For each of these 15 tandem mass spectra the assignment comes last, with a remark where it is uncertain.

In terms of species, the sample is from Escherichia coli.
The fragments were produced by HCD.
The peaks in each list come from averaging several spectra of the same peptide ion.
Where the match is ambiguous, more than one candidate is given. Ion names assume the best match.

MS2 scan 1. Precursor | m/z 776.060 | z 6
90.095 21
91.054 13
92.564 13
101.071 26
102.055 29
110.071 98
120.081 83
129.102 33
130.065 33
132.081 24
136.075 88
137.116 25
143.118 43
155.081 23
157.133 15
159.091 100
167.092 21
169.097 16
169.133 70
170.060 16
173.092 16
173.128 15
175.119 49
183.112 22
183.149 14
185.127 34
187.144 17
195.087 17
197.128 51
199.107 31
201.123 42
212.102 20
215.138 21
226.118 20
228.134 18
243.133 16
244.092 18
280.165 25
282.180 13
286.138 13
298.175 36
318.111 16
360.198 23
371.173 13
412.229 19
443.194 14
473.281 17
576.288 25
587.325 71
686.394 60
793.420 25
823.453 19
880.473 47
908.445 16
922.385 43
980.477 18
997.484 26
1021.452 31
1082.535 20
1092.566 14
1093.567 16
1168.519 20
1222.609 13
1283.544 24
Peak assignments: 101.071 imm Q; 102.055 imm E; 110.071 imm H; 159.091 imm W; 175.119 y1+; 199.107 b2+; 280.165 b3-H2O+; 286.138 int(EVG); 298.175 b3+; 318.111 int(MDA); 360.198 y4+; 412.229 y8++; 443.194 int(PVMD); 473.281 y5+; 587.325 y6+; 686.394 y7+; 823.453 y8+; 880.473 y9+; 997.484 y19++; 1082.535 y21++
Candidate: TPVMDALWANRPHTLIDASGLEVGLPDRQMGNSEVGHVNLGAGR
Conf.: highly likely, 90%

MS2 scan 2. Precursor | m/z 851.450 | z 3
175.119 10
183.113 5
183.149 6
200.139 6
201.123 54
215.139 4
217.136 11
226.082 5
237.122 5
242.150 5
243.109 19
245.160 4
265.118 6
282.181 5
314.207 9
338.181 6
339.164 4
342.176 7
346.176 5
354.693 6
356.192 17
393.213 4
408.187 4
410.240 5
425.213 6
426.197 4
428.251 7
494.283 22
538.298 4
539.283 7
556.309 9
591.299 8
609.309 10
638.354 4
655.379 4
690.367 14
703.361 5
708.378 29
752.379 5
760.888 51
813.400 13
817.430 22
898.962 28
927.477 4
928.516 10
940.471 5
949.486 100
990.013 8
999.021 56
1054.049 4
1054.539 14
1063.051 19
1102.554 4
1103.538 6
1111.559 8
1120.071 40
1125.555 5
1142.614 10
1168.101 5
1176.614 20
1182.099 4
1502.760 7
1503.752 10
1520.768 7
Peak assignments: 175.119 y1+; 183.113 b2-H2O+; 201.123 b2+; 237.122 int(TY-CO); 243.109 int(NQ); 265.118 int(TY); 282.181 int(PIA); 314.207 b3+; 338.181 y2+; 342.176 int(NQV); 346.176 y5-NH3++; 354.693 y5++; 356.192 int(INQ); 410.240 b4-H2O+; 428.251 b4+; 494.283 y3+; 538.298 b5-H2O+; 539.283 b5-NH3+; 556.309 b5+; 591.299 y4-H2O+; 609.309 y4+; 638.354 b6-NH3+; 655.379 b6+; 703.361 y12-H2O++; 708.378 y5+; 752.379 y13-NH3++; 760.888 y13++; 817.430 y14++; 898.962 y15++; 949.486 y16++; 990.013 y17-H2O++; 999.021 y17++; 1054.049 y18-H2O++; 1054.539 y18-NH3++; 1063.051 y18++; 1111.559 y19-NH3++; 1120.071 y19++; 1168.101 y20-NH3++; 1176.614 y20++; 1502.760 y13-H2O+; 1503.752 y13-NH3+; 1520.768 y13+
Candidate: TVINQVTYLPIASEVTDVN[Deamidated]RYR
Conf.: almost certain, 99%

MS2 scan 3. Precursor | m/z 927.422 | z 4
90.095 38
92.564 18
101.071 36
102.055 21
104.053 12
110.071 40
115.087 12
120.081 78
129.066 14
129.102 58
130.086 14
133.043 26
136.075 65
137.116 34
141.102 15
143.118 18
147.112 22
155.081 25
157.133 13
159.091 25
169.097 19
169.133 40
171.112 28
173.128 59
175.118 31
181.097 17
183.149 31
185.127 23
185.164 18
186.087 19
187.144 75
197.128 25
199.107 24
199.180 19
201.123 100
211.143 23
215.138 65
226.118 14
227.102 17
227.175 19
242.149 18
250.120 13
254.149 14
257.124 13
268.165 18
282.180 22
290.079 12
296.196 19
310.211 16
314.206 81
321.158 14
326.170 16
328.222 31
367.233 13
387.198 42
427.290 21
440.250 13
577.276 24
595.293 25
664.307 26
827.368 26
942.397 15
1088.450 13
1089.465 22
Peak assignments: 101.071 imm Q; 102.055 imm E; 104.053 imm M; 110.071 imm H; 120.081 imm F; 133.043 imm C(cam); 175.118 y1+; 187.144 a2+; 197.128 b2-H2O+; 215.138 b2+; 310.211 b3-H2O+; 326.170 int(PVE); 328.222 b3+; 387.198 y3+; 440.250 int(PTLQ); 595.293 y5+; 1088.450 y9+
Candidate: TILMPTLQAEC[Carbamidomethyl]SLDLGC[Carbamidomethyl]PVEEFNAFC[Carbamidomethyl]DAHPDR
Conf.: about even, 60%

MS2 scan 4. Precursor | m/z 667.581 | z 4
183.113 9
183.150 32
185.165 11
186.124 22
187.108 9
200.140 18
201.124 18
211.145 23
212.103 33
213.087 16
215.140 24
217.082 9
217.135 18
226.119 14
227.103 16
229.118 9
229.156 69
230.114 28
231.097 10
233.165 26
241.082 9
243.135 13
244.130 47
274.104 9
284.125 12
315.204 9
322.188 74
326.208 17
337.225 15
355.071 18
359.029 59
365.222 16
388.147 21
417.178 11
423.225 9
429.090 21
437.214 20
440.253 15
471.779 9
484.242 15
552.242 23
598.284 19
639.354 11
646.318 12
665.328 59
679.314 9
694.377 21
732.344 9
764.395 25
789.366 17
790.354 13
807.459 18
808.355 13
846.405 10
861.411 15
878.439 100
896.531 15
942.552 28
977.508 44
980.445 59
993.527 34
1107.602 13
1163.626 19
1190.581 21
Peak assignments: 274.104 int(TGD); 284.125 b3-H2O+; 322.188 y2+; 388.147 int(TGDN); 437.214 y3+; 440.253 int(QPIT); 484.242 int(PITGD); 552.242 y4+; 598.284 int(PITGDN); 646.318 b13++; 665.328 y5+; 732.344 b15++; 764.395 y6+; 789.366 b16++; 861.411 y7-NH3+; 878.439 y7+; 977.508 y8+; 980.445 b10+; 1190.581 b12+
Candidate: TAEGGAEHVQPITGDNIVNVLDDFR
Conf.: almost certain, 99%

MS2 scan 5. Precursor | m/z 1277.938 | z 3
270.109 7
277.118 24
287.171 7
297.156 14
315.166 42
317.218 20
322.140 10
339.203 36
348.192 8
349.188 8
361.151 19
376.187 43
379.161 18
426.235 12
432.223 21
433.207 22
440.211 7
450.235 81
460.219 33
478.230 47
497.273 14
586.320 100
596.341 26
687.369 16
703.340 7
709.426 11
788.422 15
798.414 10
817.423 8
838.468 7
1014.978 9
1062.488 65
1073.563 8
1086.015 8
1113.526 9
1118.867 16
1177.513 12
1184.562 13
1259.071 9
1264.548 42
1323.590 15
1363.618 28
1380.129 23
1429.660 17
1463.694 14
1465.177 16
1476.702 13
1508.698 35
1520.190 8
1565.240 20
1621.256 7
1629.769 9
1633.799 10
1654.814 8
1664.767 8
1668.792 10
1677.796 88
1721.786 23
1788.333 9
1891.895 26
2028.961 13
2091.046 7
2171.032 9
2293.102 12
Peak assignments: 270.109 int(PGD); 287.171 a4+; 297.156 b4-H2O+; 315.166 b4+; 317.218 y3+; 339.203 int(PQL); 426.235 int(PQLS); 440.211 int(PGDVA); 450.235 a5+; 460.219 b5-H2O+; 478.230 b5+; 497.273 int(PQLSA); 586.320 y6+; 596.341 int(PQLSAV); 687.369 y7+; 703.340 b7+; 788.422 y8+; 798.414 b8-H2O+; 1014.978 y21++; 1062.488 y11+; 1073.563 b11+; 1086.015 y23++; 1177.513 y12+; 1259.071 y26++; 1264.548 y13+; 1323.590 y27++; 1363.618 y14+; 1380.129 y28++; 1429.660 y29++; 1465.177 y30++; 1476.702 y15+; 1508.698 y31++; 1565.240 y32++; 1664.767 y17+; 1668.792 y34-H2O++; 1677.796 y34++; 1721.786 y18+; 1891.895 y20+; 2028.961 y21+; 2171.032 y23+
Candidate: TGVGYPQLSAVIEC[Carbamidomethyl]ADAAHGLGGMIVSDGGC[Carbamidomethyl]TTPGDVAK
Conf.: almost certain, 99%

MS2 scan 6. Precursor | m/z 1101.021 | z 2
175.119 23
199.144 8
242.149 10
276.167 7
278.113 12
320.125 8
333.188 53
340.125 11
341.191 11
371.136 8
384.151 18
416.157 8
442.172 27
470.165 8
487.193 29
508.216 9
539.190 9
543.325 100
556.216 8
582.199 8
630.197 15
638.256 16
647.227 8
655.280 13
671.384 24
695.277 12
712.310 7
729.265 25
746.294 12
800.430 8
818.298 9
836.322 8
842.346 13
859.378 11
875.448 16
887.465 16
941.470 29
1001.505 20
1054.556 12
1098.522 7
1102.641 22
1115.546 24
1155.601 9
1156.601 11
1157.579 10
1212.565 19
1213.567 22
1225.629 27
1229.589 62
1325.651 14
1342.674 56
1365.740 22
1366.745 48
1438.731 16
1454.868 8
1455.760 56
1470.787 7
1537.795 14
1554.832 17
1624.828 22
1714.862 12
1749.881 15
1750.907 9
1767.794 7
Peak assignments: 320.125 b3-H2O+; 341.191 y3+; 647.227 b6-NH3+; 818.298 b8-H2O+; 836.322 b8+; 875.448 y17++; 941.470 y9+; 1054.556 y10+; 1155.601 y11+; 1156.601 y11+ isotope; 1365.740 y13+; 1537.795 y15+; 1749.881 y17+; 1750.907 y17+ isotope
Candidate: SSYNPDGN[Deamidated]PLTIGEDVTVGHK
Conf.: highly likely, 90%

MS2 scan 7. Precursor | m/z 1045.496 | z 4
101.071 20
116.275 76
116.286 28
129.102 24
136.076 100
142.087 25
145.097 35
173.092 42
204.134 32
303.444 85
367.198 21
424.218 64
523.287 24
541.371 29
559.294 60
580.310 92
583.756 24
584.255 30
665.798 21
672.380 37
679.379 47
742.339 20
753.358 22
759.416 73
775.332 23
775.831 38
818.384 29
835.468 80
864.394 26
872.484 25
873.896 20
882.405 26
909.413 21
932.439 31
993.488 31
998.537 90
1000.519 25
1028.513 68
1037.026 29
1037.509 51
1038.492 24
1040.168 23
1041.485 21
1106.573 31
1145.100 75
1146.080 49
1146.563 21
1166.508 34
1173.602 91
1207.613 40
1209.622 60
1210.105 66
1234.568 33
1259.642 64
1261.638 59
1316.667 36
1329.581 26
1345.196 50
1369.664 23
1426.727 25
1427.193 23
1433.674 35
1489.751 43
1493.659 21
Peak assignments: 101.071 imm Q; 129.102 y1-H2O+; 136.076 imm Y; 145.097 a2+; 173.092 b2+; 204.134 y2+; 367.198 y3+; 424.218 y4+; 523.287 y5+; 580.310 y6+; 679.379 y7+; 835.468 y9+; 998.537 y10+; 1207.613 y23++
Candidate: TASSGDYN[Deamidated]KN[Deamidated]QYYGITAGPAYRIN[Deamidated]DWASIYGVVGVGYGK
Conf.: highly likely, 90%

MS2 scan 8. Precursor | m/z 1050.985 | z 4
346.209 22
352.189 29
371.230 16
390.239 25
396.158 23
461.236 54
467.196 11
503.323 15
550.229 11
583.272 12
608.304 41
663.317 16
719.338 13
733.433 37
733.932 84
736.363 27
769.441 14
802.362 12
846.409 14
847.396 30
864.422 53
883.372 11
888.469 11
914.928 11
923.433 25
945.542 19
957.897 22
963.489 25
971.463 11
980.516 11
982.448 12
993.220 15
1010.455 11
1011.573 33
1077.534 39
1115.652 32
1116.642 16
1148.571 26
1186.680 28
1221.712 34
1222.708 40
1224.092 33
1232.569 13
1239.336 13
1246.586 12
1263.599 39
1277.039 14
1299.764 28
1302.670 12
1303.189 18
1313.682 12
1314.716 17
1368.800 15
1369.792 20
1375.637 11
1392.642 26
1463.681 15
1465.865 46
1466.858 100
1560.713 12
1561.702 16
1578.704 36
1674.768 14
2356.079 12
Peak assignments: 346.209 y3+; 396.158 b3+; 461.236 y4+; 467.196 b4+; 550.229 b5-H2O+; 583.272 int(PGIDAE); 608.304 y5+; 663.317 b6-H2O+; 719.338 y6-NH3+; 736.363 y6+; 847.396 y7-NH3+; 864.422 y7+; 914.928 y17-NH3++; 923.433 y17++; 963.489 y8+; 982.448 a9+; 1010.455 b9+; 1077.534 y9+; 1148.571 y10+; 1263.599 y11+; 1392.642 y12+; 1463.681 y13+; 1578.704 y14+; 1674.768 y15-NH3+; 2356.079 b21+
Candidate: TMYATLEEAIDAAREEFLADN[Deamidated]PGIDAEDANVQQFN[Deamidated]AQK
Conf.: highly likely, 90%

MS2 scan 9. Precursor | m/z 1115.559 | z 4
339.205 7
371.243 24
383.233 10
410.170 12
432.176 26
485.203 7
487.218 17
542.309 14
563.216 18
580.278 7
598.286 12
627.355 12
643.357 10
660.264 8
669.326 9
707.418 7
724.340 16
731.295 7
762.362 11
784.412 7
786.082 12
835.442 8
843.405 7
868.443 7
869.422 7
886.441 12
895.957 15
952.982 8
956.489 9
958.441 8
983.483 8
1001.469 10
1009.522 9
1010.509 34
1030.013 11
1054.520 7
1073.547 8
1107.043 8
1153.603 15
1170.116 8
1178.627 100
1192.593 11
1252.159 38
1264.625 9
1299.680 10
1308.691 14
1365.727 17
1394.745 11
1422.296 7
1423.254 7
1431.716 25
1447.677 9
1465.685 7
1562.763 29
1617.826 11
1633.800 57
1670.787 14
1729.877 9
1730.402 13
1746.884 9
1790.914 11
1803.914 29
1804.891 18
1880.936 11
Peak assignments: 339.205 int(PLQ); 432.176 b4+; 563.216 b5+; 660.264 b6+; 784.412 y7+; 786.082 y21+++; 868.443 b8-H2O+; 869.422 b8-NH3+; 886.441 b8+; 895.957 y16++; 952.982 y17++; 1001.469 b9+; 1009.522 y18++; 1010.509 y9+; 1073.547 y19++; 1153.603 y31+++; 1170.116 y21-NH3++; 1178.627 y21++; 1252.159 y22++; 1299.680 y35+++; 1308.691 y12+; 1365.727 y24++; 1790.914 y16+
Candidate: TTNDMPIIDPQGFDALNLFPLQINPHFTNALPEGHKGETR
Conf.: highly likely, 90%

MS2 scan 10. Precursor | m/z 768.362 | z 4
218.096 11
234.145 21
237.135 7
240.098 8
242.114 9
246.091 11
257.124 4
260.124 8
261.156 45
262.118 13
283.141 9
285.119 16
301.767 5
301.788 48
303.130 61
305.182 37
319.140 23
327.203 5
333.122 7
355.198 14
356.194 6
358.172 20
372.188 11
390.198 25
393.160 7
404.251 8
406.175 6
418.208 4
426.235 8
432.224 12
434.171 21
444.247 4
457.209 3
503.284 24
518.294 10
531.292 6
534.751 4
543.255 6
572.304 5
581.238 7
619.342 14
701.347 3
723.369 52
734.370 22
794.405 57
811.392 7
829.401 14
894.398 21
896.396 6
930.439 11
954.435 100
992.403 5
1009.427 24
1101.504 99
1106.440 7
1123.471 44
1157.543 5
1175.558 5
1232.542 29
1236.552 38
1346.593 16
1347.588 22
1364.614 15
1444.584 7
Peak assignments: 234.145 y2+; 242.114 b3-H2O+; 260.124 b3+; 305.182 y3+; 355.198 b4-H2O+; 356.194 int(QLN); 372.188 int(NVAS); 404.251 y4+; 426.235 b5-H2O+; 444.247 b5+; 518.294 y5+; 572.304 b6+; 619.342 y6+; 701.347 b7+; 734.370 y7+; 811.392 b9-H2O+; 829.401 b9+; 894.398 y8+; 992.403 y9-NH3+; 1009.427 y9+; 1106.440 y10-NH3+; 1123.471 y10+; 1157.543 b13-H2O+; 1175.558 b13+; 1236.552 y11+; 1346.593 y12-H2O+; 1347.588 y12-NH3+; 1364.614 y12+
Candidate: TASLAQEGATSSAVGFN[Deamidated]IQLNDC[Carbamidomethyl]DTNVASK
Conf.: almost certain, 99%

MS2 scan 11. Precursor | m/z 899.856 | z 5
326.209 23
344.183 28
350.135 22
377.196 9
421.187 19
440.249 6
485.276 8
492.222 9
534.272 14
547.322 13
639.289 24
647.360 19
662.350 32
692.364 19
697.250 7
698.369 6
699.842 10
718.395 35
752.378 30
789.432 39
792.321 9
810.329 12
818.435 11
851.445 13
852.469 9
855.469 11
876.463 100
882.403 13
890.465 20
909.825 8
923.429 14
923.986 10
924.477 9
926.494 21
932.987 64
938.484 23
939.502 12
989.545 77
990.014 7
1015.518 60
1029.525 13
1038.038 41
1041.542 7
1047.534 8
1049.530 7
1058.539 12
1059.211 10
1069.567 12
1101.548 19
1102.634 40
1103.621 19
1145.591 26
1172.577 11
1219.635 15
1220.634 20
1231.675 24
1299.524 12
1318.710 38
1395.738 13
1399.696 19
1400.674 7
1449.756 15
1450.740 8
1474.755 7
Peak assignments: 485.276 b5+; 547.322 y5+; 662.350 y6+; 692.364 y20+++; 698.369 y13++; 818.435 y8+; 855.469 y16++; 923.986 y18-NH3++; 924.477 y18-NH3++ isotope; 989.545 y19++; 1029.525 y28+++; 1038.038 y20++; 1058.539 y29+++; 1145.591 y11+; 1395.738 y13+; 1450.740 y26++
Candidate: SVANLFDLTTFISSVDRDYLYPNPGSNIHIVNNGVDTSALR
Conf.: highly likely, 90%

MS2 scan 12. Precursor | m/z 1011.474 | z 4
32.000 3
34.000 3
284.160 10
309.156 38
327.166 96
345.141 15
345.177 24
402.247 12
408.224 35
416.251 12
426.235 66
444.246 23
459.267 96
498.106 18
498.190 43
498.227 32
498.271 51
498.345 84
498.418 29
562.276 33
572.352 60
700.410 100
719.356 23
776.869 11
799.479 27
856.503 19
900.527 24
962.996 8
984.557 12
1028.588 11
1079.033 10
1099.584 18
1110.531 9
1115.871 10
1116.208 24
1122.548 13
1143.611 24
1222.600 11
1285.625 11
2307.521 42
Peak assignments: 345.141 int(DQT); 402.247 y3+; 459.267 y4+; 572.352 y5+; 700.410 y6+; 799.479 y7+; 900.527 y8+; 1028.588 y9+; 1143.611 y10+
Candidate: T[Phospho]PTTVNGGTVHFKGEVVNAAC[Carbamidomethyl]AVDAGS[Phospho]VDQTVQLGQVR
Conf.: less likely, 20%
Not ruled out: T[Phospho]PTTVNGGT[Phospho]VHFKGEVVNAAC[Carbamidomethyl]AVDAGSVDQTVQLGQVR, less likely, 15%; T[Phospho]PTT[Phospho]VNGGTVHFKGEVVNAAC[Carbamidomethyl]AVDAGSVDQTVQLGQVR, less likely, 10%; T[Phospho]PT[Phospho]TVNGGTVHFKGEVVNAAC[Carbamidomethyl]AVDAGSVDQTVQLGQVR, less likely, 5%

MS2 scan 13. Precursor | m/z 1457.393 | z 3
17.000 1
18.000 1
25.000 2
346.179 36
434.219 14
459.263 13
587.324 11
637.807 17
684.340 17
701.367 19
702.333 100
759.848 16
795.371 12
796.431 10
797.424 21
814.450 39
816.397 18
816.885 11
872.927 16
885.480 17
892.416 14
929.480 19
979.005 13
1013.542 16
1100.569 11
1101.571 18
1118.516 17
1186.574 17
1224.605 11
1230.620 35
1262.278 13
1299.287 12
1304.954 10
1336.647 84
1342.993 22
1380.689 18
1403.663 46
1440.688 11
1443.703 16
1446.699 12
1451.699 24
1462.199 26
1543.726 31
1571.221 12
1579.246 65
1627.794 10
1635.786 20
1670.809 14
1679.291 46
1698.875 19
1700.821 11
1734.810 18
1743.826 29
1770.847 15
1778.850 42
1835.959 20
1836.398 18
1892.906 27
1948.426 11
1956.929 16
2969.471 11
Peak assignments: 346.179 b3+; 434.219 y3+; 459.263 b4+; 587.324 b5+; 637.807 y10++; 684.340 b6-NH3+; 701.367 b6+; 702.333 y11++; 759.848 y12++; 796.431 b7-H2O+; 797.424 b7-NH3+; 814.450 b7+; 816.397 y13++; 816.885 y13++ isotope; 872.927 y14++; 885.480 b8+; 892.416 y7+; 929.480 y15++; 979.005 y16++; 1013.542 b9+; 1100.569 b10+; 1118.516 y9+; 1230.620 y20++; 1336.647 y22++; 1403.663 y11+; 1451.699 precursor-NH3+++; 1462.199 y24++; 1543.726 y25++; 1579.246 y26++; 1635.786 y27++; 1670.809 y28-NH3++; 1679.291 y28++; 1698.875 b15+; 1734.810 y29-NH3++; 1778.850 y30++; 1892.906 b17-H2O+
Candidate: TMLLQNIAQSIAYNHPDC[Carbamidomethyl]VLMVLLIDERPEEVTEMQR
Conf.: almost certain, 99%

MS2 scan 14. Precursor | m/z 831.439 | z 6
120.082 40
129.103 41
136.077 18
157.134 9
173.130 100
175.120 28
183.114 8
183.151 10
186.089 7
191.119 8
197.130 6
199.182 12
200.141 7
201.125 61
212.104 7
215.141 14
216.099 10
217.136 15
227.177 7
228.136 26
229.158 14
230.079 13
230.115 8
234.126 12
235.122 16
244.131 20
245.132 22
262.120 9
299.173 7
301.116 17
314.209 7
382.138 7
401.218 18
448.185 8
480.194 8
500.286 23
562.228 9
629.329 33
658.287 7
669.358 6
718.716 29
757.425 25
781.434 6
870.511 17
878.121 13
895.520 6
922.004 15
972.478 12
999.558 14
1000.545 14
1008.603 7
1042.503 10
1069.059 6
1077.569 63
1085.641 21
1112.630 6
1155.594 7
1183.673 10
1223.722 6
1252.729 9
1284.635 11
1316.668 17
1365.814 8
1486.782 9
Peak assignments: 120.082 imm F; 173.130 a2+; 175.120 y1+; 183.114 b2-H2O+; 186.089 int(NA); 197.130 int(VP); 199.182 int(II-CO); 200.141 int(IN-CO); 201.125 b2+; 216.099 int(AGS); 217.136 int(PF-CO); 227.177 int(II); 228.136 int(IN); 230.079 int(DN); 234.126 int(NF-CO); 235.122 int(PH); 245.132 int(PF); 262.120 int(NF); 299.173 int(NAI); 301.116 int(DNA); 314.209 b3+; 382.138 int(HED); 401.218 y3+; 448.185 int(FDNA); 500.286 y4+; 629.329 y5+; 718.716 y18+++; 757.425 y6+; 870.511 y7+; 999.558 y8+; 1000.545 y8+ isotope; 1069.059 y18-NH3++; 1077.569 y18++; 1112.630 y9+; 1183.673 y10+; 1316.668 y22++; 1486.782 y13+
Candidate: TVINFDNAIIAAGSRPIQLPFIPHEDPRIWDSTDALELKEVPER
Conf.: highly likely, 90%

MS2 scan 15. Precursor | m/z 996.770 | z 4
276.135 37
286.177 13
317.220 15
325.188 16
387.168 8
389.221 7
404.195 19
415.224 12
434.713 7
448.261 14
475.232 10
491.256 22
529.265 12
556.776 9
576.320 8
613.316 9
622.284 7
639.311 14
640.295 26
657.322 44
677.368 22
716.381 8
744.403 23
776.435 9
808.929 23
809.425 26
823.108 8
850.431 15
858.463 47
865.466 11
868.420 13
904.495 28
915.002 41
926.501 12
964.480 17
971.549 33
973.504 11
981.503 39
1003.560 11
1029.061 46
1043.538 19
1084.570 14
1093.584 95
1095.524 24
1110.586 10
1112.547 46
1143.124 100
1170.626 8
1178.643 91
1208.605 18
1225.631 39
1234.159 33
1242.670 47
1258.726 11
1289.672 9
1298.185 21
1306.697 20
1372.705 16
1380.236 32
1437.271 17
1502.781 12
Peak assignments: 276.135 int(FQ); 286.177 b3+; 317.220 y3+; 325.188 int(PNL); 389.221 int(IFQ); 404.195 int(FQQ); 415.224 b4+; 448.261 y4+; 475.232 int(FQQA); 529.265 b5+; 576.320 y5+; 639.311 b6-H2O+; 640.295 b6-NH3+; 657.322 b6+; 677.368 y6+; 716.381 int(PNLMIF); 744.403 y14++; 776.435 y7+; 808.929 y15++; 809.425 y15++ isotope; 858.463 y16++; 868.420 b8+; 904.495 y9+; 915.002 y17++; 964.480 b9-NH3+; 971.549 y18++; 981.503 b9+; 1003.560 y10+; 1029.061 y19++; 1084.570 y20-H2O++; 1093.584 y20++; 1095.524 b10-NH3+; 1112.547 b10+; 1143.124 y21++; 1178.643 y22++; 1208.605 b11-NH3+; 1225.631 b11+; 1234.159 y23-NH3++; 1242.670 y23++; 1258.726 y12+; 1298.185 y24-NH3++; 1306.697 y24++; 1372.705 b12+; 1380.236 y25++
Candidate: TALENQPNLMIFQQAVEDLIVENDRVVGAVTQMGLK
Conf.: almost certain, 99%